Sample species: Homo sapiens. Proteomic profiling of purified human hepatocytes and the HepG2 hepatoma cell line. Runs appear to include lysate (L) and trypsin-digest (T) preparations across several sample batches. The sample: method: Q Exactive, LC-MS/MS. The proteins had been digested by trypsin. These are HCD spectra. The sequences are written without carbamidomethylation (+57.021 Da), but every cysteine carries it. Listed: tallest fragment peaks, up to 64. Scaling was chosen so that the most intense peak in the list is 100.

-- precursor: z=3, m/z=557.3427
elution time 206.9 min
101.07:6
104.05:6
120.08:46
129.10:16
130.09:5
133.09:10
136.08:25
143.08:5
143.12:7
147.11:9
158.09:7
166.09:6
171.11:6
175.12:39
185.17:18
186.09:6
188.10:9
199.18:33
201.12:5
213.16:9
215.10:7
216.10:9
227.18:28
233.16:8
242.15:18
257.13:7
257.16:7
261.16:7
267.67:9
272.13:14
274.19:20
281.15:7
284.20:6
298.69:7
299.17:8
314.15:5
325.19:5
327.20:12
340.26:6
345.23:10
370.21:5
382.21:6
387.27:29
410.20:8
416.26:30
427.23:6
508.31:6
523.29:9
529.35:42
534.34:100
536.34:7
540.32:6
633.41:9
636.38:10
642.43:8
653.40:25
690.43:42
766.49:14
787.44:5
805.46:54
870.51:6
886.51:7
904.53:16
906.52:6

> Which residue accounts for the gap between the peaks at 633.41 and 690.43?
The peaks are 57.02 apart, matching glycine (G) with residue mass 57.02.

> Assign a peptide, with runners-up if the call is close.
LIIQQGLVDGVFLVR, 0.99

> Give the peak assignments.
175.12 → y1
274.19 → y2
387.27 → y3
534.34 → y4
267.67 → y4 2+
633.41 → y5
690.43 → y6
805.46 → y7
904.53 → y8
227.18 → b2
340.26 → b3
653.40 → b6
766.49 → b7
158.09 → y1-NH3
257.16 → y2-NH3
787.44 → y7-H2O
636.38 → b6-NH3
199.18 → a2
143.12 → internal GL-CO
171.11 → internal GL
185.17 → internal LV-CO
186.09 → internal QG
213.16 → internal LV
215.10 → internal VD
233.16 → internal FL-CO
242.15 → internal IQ
257.13 → internal QQ
261.16 → internal FL
272.13 → internal VDG
314.15 → internal QQG
370.21 → internal IQQ
427.23 → internal IQQG
101.07 → imm(Q)
120.08 → imm(F)
Apparently also in the isolation window: NTMSLLAANNLLAGLR (3+, m/z 557.98): b2 216.10, y3 345.23, y4 416.26, y5 529.35, y6 642.43, y8 870.51